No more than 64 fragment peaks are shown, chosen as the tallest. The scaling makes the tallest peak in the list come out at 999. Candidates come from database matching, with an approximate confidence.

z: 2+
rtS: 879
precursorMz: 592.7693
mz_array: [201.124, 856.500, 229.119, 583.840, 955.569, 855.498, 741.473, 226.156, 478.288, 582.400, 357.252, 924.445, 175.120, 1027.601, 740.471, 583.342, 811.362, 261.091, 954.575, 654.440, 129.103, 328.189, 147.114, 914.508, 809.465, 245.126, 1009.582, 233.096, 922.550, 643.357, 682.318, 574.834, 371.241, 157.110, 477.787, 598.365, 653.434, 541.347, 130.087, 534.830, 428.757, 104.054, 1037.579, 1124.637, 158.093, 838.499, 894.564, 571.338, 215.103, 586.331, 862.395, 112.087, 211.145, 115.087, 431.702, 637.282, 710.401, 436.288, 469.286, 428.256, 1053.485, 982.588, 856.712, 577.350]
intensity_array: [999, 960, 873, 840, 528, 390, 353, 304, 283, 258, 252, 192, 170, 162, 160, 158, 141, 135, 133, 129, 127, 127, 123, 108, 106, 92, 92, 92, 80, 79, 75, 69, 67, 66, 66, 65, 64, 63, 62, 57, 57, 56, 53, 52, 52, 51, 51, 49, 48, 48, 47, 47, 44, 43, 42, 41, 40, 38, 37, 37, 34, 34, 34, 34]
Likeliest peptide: MEIEENTYR, probability 90%
Calculated mass: 1183.5179 Da
Protein's organism: Acididesulfobacillus acetoxydans
Precursor neutral mass: 1183.524 Da
Assigned peaks:
  104.054 M immonium
  112.087 R-NH3 immonium
  157.110 y_1-H2O
  158.093 y_1-NH3
  175.120 y_1
  233.096 a_2
  261.091 b_2
  682.318 y_5
  811.362 y_6
  924.445 y_7
  1053.485 y_8
Likely also present: DLVDSAPKPIK, 2+, precursor 591.84. Ions: y_1 147.114, b_2 229.119, b_3 328.189, y_3 357.252, y_5 582.400, y_6 653.434, y_7 740.471, y_8 855.498

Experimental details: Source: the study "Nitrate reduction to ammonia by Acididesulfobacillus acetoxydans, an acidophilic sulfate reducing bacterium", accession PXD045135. Source organism: Acididesulfobacillus acetoxydans. Recorded for this sample: strain: DSM 29876; material: cells; medium: anoxic basal medium with glycerol and yeast extract; time: mid-exponential phase; treatment: nitrate as electron acceptor (20 mM nitrate). Cleavage enzyme: trypsin. For these measurements the instrument was Orbitrap Exploris 480 and fragmentation was done by HCD.